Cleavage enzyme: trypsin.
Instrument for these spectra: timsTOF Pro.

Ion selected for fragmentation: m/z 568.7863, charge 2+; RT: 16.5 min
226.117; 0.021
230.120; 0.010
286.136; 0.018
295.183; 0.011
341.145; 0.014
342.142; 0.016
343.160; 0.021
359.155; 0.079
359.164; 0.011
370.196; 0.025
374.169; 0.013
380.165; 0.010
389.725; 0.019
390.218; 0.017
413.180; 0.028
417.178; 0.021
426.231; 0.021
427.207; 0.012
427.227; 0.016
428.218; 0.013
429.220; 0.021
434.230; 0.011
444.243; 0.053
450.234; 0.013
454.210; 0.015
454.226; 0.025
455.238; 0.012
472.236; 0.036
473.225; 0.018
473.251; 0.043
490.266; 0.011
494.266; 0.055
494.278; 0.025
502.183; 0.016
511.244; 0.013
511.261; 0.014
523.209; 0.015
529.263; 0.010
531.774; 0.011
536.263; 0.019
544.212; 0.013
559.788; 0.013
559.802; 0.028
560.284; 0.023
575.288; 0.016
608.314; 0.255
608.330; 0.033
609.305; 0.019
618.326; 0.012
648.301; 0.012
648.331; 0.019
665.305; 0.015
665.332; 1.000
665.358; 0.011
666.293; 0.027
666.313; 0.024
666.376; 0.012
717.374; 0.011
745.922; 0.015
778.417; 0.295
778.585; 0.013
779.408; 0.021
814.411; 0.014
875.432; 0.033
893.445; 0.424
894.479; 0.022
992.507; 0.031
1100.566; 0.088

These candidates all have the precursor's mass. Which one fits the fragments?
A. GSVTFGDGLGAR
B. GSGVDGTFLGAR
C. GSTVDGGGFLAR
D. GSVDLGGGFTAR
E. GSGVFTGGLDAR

D, namely GSVDLGGGFTAR.

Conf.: high, 99%
Peak assignments: 665.332 y_7+, 893.445 y_9+, 778.417 y_8+, 608.314 y_6+, 359.155 b_4+, 494.266 y_4+, 444.243 a_5+, 472.236 b_5+, 875.432 y_9-H2O+, 992.507 y_10+, 454.226 b_5-H2O+, 226.117 b_3-H2O+, 343.160 internal DLGG, 341.145 b_4-H2O+, 511.244 b_6-H2O+, 559.788 precursor-H2O++, 648.301 y_7-NH3+, 529.263 b_6+